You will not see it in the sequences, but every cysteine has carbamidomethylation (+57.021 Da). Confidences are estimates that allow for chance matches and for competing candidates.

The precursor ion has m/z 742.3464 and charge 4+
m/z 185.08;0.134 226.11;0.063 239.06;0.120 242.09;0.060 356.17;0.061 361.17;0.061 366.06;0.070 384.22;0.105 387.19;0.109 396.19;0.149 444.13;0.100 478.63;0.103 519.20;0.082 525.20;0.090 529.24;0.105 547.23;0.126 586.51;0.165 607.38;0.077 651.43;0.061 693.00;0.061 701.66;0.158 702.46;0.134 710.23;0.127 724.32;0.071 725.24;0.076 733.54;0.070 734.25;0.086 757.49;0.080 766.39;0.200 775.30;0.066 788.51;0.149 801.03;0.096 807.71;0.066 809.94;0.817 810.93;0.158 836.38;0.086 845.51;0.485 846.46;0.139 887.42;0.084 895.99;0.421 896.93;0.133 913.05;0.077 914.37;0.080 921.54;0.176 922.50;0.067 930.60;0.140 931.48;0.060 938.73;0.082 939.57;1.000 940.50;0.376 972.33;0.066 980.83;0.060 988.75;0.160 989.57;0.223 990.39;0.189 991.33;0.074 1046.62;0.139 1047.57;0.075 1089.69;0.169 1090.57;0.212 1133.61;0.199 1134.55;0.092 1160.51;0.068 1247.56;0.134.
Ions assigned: y16²⁺ (939.57), y13²⁺ (809.94), y14²⁺ (845.51), y15²⁺ (895.99), y20²⁺ (1133.61), b12 (1089.69), b9 or y21³⁺ (788.51), y3 (396.19), y16-H2O²⁺ (930.60), y18²⁺ (1046.62), y1 (185.08), b6 (547.23), b5 (384.22), b6-H2O (529.24), y4 (525.20), b11-H2O (972.33), y22³⁺ (807.71), y10²⁺ (651.43), a5 (356.17)
Top candidate: TGGPAYGPSSDVSTASETESEK[+8.0142]R[+10.0083]EEPNR[+10.0083]
Conf.: 0.99
Other possibilities: none
Mods: a heavy SILAC label on K22, a heavy SILAC label on R23 and a heavy SILAC label on R28
Elemental formula: C101[13C]18H188N26[15N]10O51
Theoretical neutral mass: 2965.3532 Da
Explained intensity: 47%
Protein match: RNA-binding protein FXR2 (FXR2, P51116)
Location: 438-465
Organism: Homo sapiens
Order not shown by the fragments: T1-A5, G7-P8, D11-V12, S16-T18, E19-E24, P26-N27

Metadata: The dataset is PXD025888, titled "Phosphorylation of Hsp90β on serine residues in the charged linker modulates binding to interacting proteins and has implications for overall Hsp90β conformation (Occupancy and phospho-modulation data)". Sample from Homo sapiens. What were the spectra measured on? Orbitrap Fusion. Fragment m/z values are accurate only to about 0.5.